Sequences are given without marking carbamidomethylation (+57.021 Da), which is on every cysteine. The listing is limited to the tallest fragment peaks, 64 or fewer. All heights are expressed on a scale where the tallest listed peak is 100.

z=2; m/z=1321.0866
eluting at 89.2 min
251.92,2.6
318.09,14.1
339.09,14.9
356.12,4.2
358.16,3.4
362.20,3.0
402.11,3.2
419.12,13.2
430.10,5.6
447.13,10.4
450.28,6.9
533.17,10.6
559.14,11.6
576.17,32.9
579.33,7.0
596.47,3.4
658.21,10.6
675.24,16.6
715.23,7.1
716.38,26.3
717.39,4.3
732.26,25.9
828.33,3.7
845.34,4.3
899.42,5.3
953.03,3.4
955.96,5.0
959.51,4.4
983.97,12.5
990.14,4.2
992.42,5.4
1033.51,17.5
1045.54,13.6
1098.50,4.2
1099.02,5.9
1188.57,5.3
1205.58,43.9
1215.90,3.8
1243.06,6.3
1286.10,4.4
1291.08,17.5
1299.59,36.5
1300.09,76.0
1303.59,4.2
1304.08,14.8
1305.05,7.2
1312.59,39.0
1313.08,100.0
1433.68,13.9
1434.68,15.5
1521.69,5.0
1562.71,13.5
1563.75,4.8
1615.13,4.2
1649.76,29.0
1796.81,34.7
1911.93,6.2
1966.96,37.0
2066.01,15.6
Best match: (+43.01)-NCEEVGLFSELDCSLEHEFRK [99%]
Modifications: carbamylation on the N-terminus; Molecular formula: C111H169N31O40S2; Protein's organism: Homo sapiens
Fragment annotation: precursor-NH3^2 13C = 1313.08, y9 = 1205.58, precursor-NH3^2 = 1312.59, y16 = 1966.96, y14 = 1796.81, b4 = 576.17, y13 = 1649.76, y5 = 716.38, b6 = 732.26, y17^2 = 1033.51, b5 = 675.24, y17 = 2066.01, y11 13C = 1434.68, b2 = 318.09, y11 = 1433.68, y8 = 1045.54, y12 = 1562.71, internal CEE = 419.12, y16^2 = 983.97, b4-NH3 = 559.14, b5-NH3 = 658.21, b3 = 447.13, b6-NH3 = 715.23, y4 = 579.33, y3 = 450.28, b3-NH3 = 430.10, b8 = 992.42, y9-NH3 = 1188.57, b7 = 845.34, y10-NH3 = 1303.59, b7-NH3 = 828.33, internal EEV = 358.16

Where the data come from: The sample material stems from Homo sapiens. The sample: strain: U2OS; treatment: hydroxyurea; time: 24 h; extract: His10-SUMO-2 conjugate purification (denaturing). The protease used was trypsin. Fragmentation was done with HCD.